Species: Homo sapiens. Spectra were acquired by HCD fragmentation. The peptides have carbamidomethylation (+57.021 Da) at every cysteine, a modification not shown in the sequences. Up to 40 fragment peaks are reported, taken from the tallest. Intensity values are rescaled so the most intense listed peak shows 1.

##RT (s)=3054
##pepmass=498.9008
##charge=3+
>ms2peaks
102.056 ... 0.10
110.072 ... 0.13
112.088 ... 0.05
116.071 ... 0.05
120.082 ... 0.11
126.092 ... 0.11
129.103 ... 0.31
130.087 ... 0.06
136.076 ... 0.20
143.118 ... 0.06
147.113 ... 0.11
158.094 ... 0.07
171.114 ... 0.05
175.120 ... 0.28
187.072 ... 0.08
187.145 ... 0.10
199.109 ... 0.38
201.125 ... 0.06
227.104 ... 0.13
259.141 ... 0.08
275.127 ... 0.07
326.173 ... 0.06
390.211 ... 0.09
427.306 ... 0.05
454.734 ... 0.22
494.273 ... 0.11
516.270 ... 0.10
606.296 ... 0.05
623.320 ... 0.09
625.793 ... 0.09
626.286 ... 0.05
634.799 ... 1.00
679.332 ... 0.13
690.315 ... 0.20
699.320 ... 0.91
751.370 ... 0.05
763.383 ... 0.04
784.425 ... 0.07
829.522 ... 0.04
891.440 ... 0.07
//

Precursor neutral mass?
1493.681 Da. Working: subtract the proton mass 1.00728 from the m/z, then multiply by 3.

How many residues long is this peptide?
13 residues in total.

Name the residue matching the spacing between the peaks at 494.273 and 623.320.
Observed 129.047, residue mass 129.043, matched to glutamate (E).

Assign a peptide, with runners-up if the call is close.
PEGSSEEREAFTR
How sure: almost certain, 99%

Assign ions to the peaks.
102.056  Imm-E
112.088  Imm-R-NH3
120.082  Imm-F
158.094  y1-NH3
175.120  y1
187.072  int(EG)
199.109  a2
227.104  b2
259.141  y2-NH3
390.211  y6^2
454.734  y7^2
494.273  y4
606.296  y10^2
623.320  y5
625.793  y11-H2O^2
626.286  y11-NH3^2
634.799  y11^2
690.315  y12-H2O^2
699.320  y12^2
891.440  y7-NH3

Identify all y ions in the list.
y1, y4, y5, y6, y7, y10, y11 and y12.